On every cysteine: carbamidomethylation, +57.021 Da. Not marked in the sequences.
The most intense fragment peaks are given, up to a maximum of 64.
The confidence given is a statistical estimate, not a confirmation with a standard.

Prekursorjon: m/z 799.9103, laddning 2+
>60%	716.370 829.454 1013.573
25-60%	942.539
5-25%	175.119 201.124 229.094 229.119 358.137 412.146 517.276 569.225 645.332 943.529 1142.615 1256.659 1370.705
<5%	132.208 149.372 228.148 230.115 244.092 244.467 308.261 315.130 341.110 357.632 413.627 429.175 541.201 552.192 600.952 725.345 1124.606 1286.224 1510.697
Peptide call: VENNEALIAQLNDR
Conf.: 99%
Precursor error: +0.0 ppm | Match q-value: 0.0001 | Organism: Trichoplusia ni | Measured neutral mass: 1597.806 Da
Annotation: 175.119 y1, 201.124 a2, 229.094 int NN, 229.119 b2, 244.092 int EN, 315.130 int NEA, 358.137 int ENN, 429.175 int NNEA, 517.276 y4, 569.225 b5-NH3, 645.332 y5, 716.370 y6, 829.454 y7, 942.539 y8, 1013.573 y9, 1124.606 y10-H2O, 1142.615 y10, 1256.659 y11, 1370.705 y12

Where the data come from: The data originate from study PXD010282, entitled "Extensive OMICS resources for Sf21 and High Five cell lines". The study covers Spodoptera frugiperda and Trichoplusia ni. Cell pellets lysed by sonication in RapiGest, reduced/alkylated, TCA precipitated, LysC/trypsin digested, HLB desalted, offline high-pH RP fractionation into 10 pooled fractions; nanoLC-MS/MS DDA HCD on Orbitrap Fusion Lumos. Conditions of this sample: strain: High Five; material: cells; extract: tryptic peptides, high pH reversed-phase prefractionated; method: MaxQuant Andromeda peak list, HCD FTMS. The peptides come from proteins digested with trypsin. Multiply charged fragments may be listed at their singly charged m/z, since the data were charge-deconvoluted.